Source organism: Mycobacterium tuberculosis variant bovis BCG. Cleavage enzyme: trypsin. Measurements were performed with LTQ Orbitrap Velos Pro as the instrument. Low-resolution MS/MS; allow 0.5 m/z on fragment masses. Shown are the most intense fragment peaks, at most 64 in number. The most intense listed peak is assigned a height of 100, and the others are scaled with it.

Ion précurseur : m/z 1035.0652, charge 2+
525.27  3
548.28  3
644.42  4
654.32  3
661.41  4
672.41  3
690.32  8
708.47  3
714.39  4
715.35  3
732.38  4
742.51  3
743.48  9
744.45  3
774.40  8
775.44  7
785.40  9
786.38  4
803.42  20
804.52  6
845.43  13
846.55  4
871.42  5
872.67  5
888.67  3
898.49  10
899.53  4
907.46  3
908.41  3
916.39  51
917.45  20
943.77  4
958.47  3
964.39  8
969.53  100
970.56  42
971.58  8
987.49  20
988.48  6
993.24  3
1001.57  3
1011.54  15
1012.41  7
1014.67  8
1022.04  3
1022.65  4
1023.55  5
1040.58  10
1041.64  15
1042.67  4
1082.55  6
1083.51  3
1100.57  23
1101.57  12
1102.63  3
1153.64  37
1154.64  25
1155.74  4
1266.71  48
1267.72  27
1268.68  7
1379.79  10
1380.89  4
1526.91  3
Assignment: AAIN(deam)GDFILIAPEVQEVIR (strong)
PTMs: deamidation on N4 | Matched intensity: 75% | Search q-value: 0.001 | Measured neutral mass: 2068.116 Da | Residues the ladder does not order: N4-D6, P12-E13, Q15-R19
Ion assignments: 525.27 b6-H2O, 644.42 y5, 672.41 b7-H2O, 690.32 b7, 743.48 y6, 744.45 y6 M+1, 785.40 b8-H2O, 803.42 b8, 804.52 b8 M+1, 898.49 b9-H2O, 907.46 y16 2+, 916.39 b9, 917.45 b9 M+1, 964.39 y17 2+, 969.53 y8, 970.56 y8 M+1, 1001.57 a10, 1011.54 b10-H2O, 1012.41 b10-H2O M+1, 1023.55 y9-NH3, 1040.58 y9, 1082.55 b11-H2O, 1100.57 b11, 1101.57 b11 M+1, 1153.64 y10, 1154.64 y10 M+1, 1266.71 y11, 1267.72 y11 M+1, 1379.79 y12, 1380.89 y12 M+1, 1526.91 y13